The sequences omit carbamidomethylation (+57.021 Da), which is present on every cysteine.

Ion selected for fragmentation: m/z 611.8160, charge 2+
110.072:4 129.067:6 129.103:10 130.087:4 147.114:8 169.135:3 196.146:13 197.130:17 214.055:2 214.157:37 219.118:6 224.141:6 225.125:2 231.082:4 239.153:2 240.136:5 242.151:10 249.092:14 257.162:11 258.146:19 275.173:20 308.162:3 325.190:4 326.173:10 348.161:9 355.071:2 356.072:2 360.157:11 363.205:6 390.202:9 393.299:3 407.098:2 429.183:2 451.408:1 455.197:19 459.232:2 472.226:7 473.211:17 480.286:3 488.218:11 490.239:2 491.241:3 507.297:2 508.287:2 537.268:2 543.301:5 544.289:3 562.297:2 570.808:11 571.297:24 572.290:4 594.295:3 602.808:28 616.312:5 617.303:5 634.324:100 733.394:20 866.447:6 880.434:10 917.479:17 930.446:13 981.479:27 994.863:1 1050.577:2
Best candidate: QITM(+15.99)VPFDQK
Confidence: 0.99
Modified residues: oxidation on M4
Elemental formula: C54H87N13O17S
Share of listed intensity explained: 80%
Protein: Rho GTPase-activating protein 26 (ARHGAP26, Q9UNA1)
Location: 297-306
Species: Homo sapiens
Observed mass: 1221.617 Da
Order not shown by the fragments: Q1-I2
Fragment assignments:
y1-18	129.103
y1-17	130.087
y1	147.114
internal VP-28	169.135
internal VP	197.130
a2	214.157
b2-18	224.141
b2-17	225.125
internal TM(+15.99)-18	231.082
b2	242.151
internal TM(+15.99)	249.092
y2-18	257.162
y2-17	258.146
y2	275.173
b3-18	325.190
b3-17	326.173
internal TM(+15.99)V	348.161
internal PFD	360.157
y3	390.202
b4-18	472.226
b4-17	473.211
internal PFDQ	488.218
b4	490.239
y8^2+	491.241
y4	537.268
b5-18	571.297
precursor-18^2+	602.808
y5-18	616.312
y5-17	617.303
y5	634.324
y6	733.394
y7	880.434
y8-64	917.479
b8-18	930.446
y8	981.479

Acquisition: organism=Homo sapiens. The digestion used trypsin. Fragmentation was done with HCD.